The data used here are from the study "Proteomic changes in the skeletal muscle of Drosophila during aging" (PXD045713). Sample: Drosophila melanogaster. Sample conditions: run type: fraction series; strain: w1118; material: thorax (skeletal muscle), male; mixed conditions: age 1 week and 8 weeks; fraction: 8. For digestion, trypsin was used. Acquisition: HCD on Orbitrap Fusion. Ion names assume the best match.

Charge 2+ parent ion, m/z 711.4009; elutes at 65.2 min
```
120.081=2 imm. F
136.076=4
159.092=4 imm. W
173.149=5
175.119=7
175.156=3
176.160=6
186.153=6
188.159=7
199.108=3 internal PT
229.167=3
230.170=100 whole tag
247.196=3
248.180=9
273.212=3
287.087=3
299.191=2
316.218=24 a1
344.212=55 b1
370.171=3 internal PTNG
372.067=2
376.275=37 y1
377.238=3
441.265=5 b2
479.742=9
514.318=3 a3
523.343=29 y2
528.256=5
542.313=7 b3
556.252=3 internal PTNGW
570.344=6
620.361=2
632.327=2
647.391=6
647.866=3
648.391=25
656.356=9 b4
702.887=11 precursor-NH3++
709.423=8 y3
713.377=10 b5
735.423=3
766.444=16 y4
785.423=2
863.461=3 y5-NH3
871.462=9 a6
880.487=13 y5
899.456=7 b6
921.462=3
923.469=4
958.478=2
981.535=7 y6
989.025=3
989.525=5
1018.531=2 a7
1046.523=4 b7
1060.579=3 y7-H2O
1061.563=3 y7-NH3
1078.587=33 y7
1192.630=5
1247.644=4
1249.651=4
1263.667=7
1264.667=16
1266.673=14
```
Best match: [+229.1629]-NPTNGWFK[+229.1629] [high]
Mods: a TMT 6/10/11-plex tag on the N-terminus and a TMT 6/10/11-plex tag on K8 | Chemical formula: C61[13C]8H102N14[15N]2O16 | Intensity explained: 67% | Bond coverage: 7 of 7 | Protein's organism: Drosophila melanogaster | Observed mass: 1420.787 Da | Stretches of unproven order: none